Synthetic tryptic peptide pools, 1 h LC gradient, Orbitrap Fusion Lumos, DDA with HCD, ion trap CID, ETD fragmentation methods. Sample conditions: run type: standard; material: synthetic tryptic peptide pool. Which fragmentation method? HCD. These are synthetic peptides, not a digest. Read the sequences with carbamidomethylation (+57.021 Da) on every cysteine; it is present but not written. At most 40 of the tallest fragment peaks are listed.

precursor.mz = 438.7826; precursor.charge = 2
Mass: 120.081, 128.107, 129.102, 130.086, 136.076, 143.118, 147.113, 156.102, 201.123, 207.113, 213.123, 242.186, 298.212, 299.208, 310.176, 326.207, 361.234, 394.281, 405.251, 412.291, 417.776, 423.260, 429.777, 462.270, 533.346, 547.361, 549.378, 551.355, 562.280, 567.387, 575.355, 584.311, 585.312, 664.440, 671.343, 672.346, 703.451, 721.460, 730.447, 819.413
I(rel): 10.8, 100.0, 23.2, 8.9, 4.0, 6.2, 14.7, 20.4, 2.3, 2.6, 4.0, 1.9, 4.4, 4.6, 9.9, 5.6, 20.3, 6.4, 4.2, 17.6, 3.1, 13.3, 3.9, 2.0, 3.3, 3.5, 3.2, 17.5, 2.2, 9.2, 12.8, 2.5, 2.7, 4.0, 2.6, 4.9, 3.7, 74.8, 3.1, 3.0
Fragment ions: 147.113 -> y1, 310.176 -> y2, 423.260 -> y3, 551.355 -> y4, 664.440 -> y5, 721.460 -> y6, 361.234 -> y6^2, 156.102 -> b1, 213.123 -> b2, 326.207 -> b3, 567.387 -> b5, 730.447 -> b6, 129.102 -> y1-18, 130.086 -> y1-17, 405.251 -> y3-18, 533.346 -> y4-18, 549.378 -> b5-18, 128.107 -> a1, 298.212 -> a3, 429.777 -> p-18^2, 242.186 -> internal IK, 299.208 -> internal GIK, 412.291 -> internal GIKL, 136.076 -> imm. Y
Top hit: (+42.01)-IGIKLYK [85%]
Mods: acetylation on the N-terminus
Molecular formula: C43H73N9O10
Theoretical neutral mass: 875.5480 Da
Mass error: +3.0 ppm
Intensity explained: 84%
Cleavages seen: 6 of 6
Measured neutral mass: 875.551 Da